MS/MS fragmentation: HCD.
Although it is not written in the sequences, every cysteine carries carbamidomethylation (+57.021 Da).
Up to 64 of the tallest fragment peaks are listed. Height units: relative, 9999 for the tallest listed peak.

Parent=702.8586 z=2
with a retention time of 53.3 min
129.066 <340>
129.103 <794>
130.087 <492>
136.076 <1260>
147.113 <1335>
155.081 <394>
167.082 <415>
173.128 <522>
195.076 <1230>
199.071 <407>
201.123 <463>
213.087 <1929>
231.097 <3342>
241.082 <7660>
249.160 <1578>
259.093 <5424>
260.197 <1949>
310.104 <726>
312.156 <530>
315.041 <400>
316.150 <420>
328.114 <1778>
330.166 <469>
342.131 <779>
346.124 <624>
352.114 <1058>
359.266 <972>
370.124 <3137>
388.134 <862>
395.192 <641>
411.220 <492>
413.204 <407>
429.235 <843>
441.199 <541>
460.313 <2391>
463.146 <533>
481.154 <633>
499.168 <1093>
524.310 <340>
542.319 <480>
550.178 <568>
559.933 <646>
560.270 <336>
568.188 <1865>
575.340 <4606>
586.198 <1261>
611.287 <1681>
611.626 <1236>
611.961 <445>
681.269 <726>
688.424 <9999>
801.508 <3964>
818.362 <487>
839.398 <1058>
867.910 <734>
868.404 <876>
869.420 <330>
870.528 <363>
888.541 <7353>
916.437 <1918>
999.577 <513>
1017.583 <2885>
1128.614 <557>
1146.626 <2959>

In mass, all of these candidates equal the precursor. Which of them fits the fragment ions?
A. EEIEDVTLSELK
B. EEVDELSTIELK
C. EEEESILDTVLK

(C)
Count of matched b and y ions: 4 for A, 4 for B and 12 for C.

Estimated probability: 0.99
Assignments: 147.113 = y1, 260.197 = y2, 359.266 = y3, 460.313 = y4, 575.340 = y5, 688.424 = y6, 801.508 = y7, 888.541 = y8, 1017.583 = y9, 1146.626 = y10, 259.093 = b2, 388.134 = b3, 129.103 = y1-H2O, 130.087 = y1-NH3, 870.528 = y8-H2O, 999.577 = y9-H2O, 1128.614 = y10-H2O, 241.082 = b2-H2O, 370.124 = b3-H2O, 499.168 = b4-H2O, 586.198 = b5-H2O, 231.097 = a2, 173.128 = internal SI-CO, 201.123 = internal SI, 312.156 = internal ESI-H2O, 316.150 = internal DTV, 328.114 = internal EES-H2O, 330.166 = internal ESI, 346.124 = internal EES, 429.235 = internal SILD